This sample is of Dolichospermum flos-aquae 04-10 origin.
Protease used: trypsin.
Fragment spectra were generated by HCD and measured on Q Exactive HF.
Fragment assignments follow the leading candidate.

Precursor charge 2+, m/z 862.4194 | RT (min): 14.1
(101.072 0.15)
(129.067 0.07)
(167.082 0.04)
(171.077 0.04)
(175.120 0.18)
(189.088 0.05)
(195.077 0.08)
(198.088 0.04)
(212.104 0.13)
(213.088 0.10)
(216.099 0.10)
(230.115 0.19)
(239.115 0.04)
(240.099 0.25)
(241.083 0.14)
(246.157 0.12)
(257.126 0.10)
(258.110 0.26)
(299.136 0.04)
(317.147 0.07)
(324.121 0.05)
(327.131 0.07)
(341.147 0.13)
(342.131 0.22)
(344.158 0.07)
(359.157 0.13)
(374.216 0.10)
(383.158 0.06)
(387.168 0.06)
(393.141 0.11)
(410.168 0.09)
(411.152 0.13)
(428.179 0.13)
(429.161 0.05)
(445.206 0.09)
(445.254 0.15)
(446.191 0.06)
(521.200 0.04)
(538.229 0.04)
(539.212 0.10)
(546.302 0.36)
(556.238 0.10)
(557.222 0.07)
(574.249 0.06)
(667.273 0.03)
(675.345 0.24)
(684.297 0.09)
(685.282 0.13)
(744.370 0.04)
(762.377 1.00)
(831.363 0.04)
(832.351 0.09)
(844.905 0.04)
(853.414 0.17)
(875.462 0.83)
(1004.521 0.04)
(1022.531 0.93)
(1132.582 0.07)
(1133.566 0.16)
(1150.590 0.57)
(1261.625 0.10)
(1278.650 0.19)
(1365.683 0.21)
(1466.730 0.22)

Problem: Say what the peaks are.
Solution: y(1) +R 175.120, y(2) +A 246.157, y(3) +Q 374.216, y(4) +A 445.254, y(5) +T 546.302, y(6) +E 675.345, y(7) +S 762.377, y(8) +L 875.462, y(9) +F 1022.531, y(10) +Q 1150.590, y(11) +Q 1278.650, y(12) +S 1365.683, y(13) +T 1466.730, b(2) +QE 258.110, b(3) +T 359.157, b(4) +S 446.191, b(5) +Q 574.249, y(7)-H2O 744.370, y(9)-H2O 1004.521, y(10)-H2O 1132.582, y(10)-NH3 1133.566, y(11)-NH3 1261.625, b(2)-H2O 240.099, b(2)-NH3 241.083, b(3)-H2O 341.147, b(3)-NH3 342.131, b(4)-H2O 428.179, b(4)-NH3 429.161, b(5)-H2O 556.238, b(5)-NH3 557.222, b(6)-H2O 684.297, b(6)-NH3 685.282, b(7)-H2O 831.363, b(7)-NH3 832.351, a(1) 101.072, a(2) 230.115, precursor-H2O^2+ 853.414, internal TS-H2O 171.077, internal TS 189.088, internal SQ-H2O 198.088, internal SQ 216.099, internal QQ 257.126, internal TSQ-H2O 299.136, internal TSQ 317.147, internal SQQ 344.158, internal TSQQ 445.206

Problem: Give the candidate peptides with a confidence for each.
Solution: QETSQQFLSETAQAR - high, 99%

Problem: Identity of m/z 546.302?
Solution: m/z 546.302 is due to y(5), that is, the last 5 residues (TAQAR), charge 1+.

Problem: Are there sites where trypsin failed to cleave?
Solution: It has none.